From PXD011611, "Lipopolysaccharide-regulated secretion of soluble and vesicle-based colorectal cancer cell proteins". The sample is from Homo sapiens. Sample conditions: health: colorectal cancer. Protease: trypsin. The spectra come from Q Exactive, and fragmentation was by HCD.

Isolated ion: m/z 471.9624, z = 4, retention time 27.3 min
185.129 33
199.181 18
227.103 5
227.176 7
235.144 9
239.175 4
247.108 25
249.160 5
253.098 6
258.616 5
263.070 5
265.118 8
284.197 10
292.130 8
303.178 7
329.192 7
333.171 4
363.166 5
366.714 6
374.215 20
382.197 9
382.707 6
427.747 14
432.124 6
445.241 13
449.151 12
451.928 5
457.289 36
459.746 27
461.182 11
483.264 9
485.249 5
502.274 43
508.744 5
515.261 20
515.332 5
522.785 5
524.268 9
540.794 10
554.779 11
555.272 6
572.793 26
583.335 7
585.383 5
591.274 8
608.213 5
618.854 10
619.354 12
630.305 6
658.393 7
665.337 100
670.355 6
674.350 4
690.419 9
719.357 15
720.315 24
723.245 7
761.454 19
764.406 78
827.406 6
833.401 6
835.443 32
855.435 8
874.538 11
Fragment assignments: 265.118 is a(2), 366.714 is y(6)++, 382.197 is y(10)+++, 427.747 is y(8)-CH4SO++, 457.289 is y(4), 459.746 is y(8)++, 461.182 is b(3)-H2O, 515.261 is y(9)-H2O++, 524.268 is y(9)++, 540.794 is y(10)-CH4SO++, 572.793 is y(10)++, 585.383 is y(5), 608.213 is b(4)-H2O, 630.305 is y(11)++, 723.245 is b(5)-H2O
Best match: EYWM(+15.99)DPEGEM(+15.99)KPGRK 0.99
Modified residues: oxidation on M4 and oxidation on M10
Calculated monoisotopic mass: 1883.8182 Da
Error: +1.2 ppm
Matched intensity: 23%
Cleavages seen: 7 of 14
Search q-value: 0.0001
Protein: Activated RNA polymerase II transcriptional coactivator p15 (SUB1, P53999)
Position in protein: 87-101
Protein's organism: Homo sapiens
Order taken from the database: E1-M4, G8-E9, P12-K15